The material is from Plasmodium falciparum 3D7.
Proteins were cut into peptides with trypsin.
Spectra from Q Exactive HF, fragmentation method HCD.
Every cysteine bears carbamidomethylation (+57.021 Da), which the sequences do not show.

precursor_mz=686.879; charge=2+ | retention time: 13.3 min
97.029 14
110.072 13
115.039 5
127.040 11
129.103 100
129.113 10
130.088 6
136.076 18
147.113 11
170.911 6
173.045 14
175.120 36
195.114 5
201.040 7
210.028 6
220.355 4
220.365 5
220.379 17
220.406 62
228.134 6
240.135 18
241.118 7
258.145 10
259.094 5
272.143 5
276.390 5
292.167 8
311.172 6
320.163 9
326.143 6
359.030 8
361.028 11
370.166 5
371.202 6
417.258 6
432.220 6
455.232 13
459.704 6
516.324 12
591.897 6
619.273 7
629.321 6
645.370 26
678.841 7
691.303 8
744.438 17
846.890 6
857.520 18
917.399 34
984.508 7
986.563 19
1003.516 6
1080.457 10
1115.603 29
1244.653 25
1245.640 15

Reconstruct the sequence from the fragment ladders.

A precursor at m/z 686.879 with charge 2+ means a neutral mass of 1371.743 Da.

Stepping through the y ions from the C-terminus, beginning from water plus a proton (19.018):
y1 175.120: +156.102 = R
y3 417.258: +242.138 = a gap (could be E + L/I, or K + N, in either order)
y4 516.324: +99.066 = V
y5 645.370: +129.046 = E
y6 744.438: +99.068 = V
y7 857.520: +113.082 = L/I
y8 986.563: +129.043 = E
y9 1115.603: +129.040 = E
y10 1244.653: +129.050 = E
Step from the final y ion to the whole peptide (MH+): 128.10 = K

b fragments, read from the N-terminus, starting with one proton (1.007):
b2 258.145: +257.138 = a gap (could be E + K, or R + T, in either order)
b(n) 629.321: +371.176 = an unassigned stretch

From these steps alone: KEEELVEV[242.138]R. Leu and Ile weigh the same, so both are written L.

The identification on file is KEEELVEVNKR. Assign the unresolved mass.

Gap 242.138 -> NK (242.138)
Calculated mass 1371.736 Da; observed 1371.743 Da.

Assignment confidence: 0.99
Fragment annotation: 129.113 imm(R), 175.120 y1, 240.135 b2-18, 241.118 b2-17, 258.145 b2, 370.166 b3-17, 417.258 y3, 516.324 y4, 629.321 b5, 645.370 y5, 744.438 y6, 857.520 y7, 986.563 y8, 1115.603 y9, 1244.653 y10